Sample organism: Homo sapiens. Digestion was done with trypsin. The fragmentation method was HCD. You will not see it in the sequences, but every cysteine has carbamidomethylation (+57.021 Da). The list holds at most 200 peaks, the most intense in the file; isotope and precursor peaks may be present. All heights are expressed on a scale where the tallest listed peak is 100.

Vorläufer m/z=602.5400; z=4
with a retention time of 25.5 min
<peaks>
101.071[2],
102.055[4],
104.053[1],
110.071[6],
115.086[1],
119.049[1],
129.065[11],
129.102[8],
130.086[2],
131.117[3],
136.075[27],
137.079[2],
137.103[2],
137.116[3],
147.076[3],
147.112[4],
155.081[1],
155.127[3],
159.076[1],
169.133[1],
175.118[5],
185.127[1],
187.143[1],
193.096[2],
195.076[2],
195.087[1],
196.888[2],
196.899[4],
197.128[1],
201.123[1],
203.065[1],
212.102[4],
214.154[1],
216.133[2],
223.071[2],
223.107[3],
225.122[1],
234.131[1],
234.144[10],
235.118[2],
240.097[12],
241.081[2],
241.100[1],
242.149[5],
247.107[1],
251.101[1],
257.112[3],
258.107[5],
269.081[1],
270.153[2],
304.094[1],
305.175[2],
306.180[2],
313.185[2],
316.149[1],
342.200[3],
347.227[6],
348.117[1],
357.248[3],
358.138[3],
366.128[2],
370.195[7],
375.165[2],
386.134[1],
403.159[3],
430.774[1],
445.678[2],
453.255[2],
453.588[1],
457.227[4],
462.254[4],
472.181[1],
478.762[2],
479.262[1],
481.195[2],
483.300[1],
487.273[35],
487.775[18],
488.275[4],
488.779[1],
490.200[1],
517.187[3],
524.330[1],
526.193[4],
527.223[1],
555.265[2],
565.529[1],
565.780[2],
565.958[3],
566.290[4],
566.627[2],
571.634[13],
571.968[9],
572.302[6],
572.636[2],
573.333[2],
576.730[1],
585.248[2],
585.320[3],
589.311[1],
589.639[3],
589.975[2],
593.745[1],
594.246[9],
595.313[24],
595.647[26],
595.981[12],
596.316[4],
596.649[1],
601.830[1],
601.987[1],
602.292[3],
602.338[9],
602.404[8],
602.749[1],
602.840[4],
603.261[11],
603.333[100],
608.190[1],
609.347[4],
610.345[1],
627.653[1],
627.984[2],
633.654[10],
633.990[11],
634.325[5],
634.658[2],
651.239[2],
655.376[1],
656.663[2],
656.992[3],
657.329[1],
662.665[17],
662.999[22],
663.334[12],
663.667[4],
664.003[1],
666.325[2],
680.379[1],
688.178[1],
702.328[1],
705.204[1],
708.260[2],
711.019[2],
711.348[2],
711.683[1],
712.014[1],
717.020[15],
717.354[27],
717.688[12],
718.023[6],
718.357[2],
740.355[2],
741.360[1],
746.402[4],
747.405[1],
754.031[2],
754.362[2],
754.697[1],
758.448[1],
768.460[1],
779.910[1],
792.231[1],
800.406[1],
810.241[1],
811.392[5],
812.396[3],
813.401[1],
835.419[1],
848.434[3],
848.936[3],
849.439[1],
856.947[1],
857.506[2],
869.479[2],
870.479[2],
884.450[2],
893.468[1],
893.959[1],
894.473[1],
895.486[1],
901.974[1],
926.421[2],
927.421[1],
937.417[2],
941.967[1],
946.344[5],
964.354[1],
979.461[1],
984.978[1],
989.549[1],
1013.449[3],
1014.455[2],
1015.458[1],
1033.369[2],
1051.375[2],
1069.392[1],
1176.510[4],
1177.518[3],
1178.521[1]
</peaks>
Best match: EQYSDAPEEIRDARHPHVTR as its M+1 isotope (prob. 90%)
Modifications: none
Formula: C101H156N34O35
Explained intensity: 50%
Cleavages seen: 10 of 19
Organism: Homo sapiens
Explained peaks: 487.273 [y8^2], 717.354 [y18^3 isotope], 136.075 [Y immonium], 595.647 [y15^3 isotope], 595.313 [y15^3], 662.999 [y17^3 isotope], 487.775 [y8^2 isotope], 662.665 [y17^3], 717.020 [y18^3], 571.634 [y14^3], 717.688 [y18^3 2nd isotope], 240.097 [b2-H2O], 663.334 [y17^3 2nd isotope], 595.981 [y15^3 2nd isotope], 633.990 [y16^3 isotope], 633.654 [y16^3], 571.968 [y14^3 isotope], 110.071 [H immonium], 718.023 [y18^3 3rd isotope], 572.302 [y14^3 2nd isotope], 175.118 [y1], 634.325 [y16^3 2nd isotope], 258.107 [b2], 488.275 [y8^2 2nd isotope], 462.254 [internal ARHP], 609.347 [y5], 596.316 [y15^3 3rd isotope], 746.402 [y6], 663.667 [y17^3 3rd isotope], 102.055 [a1], 403.159 [b3-H2O], 848.936 [y14-NH3^2 isotope], 223.107 [internal YS-CO], 602.292 [precursor^4], 848.434 [y14-NH3^2], 453.255 [y11^3], 740.355 [internal PEEIRD], 366.128 [internal YSD], 572.636 [y14^3 3rd isotope], 137.079 [Y immonium isotope], 235.118 [internal HP], 634.658 [y16^3 3rd isotope], 305.175 [y5^2], 101.071 [Q immonium], 478.762 [y8-NH3^2], 241.081 [b2-NH3], 610.345 [y5 isotope], 984.978 [y17-NH3^2], 479.262 [y8-NH3^2 isotope], 488.779 [y8^2 3rd isotope], 747.405 [y6 isotope], 856.947 [y14^2], 251.101 [internal YS], 203.065 [internal SD], 201.123 [internal VT], 241.100 [b2-H2O isotope], 348.117 [internal YSD-H2O], 741.360 [internal PEEIRD isotope], 849.439 [y14-NH3^2 2nd isotope], 453.588 [y11^3 isotope]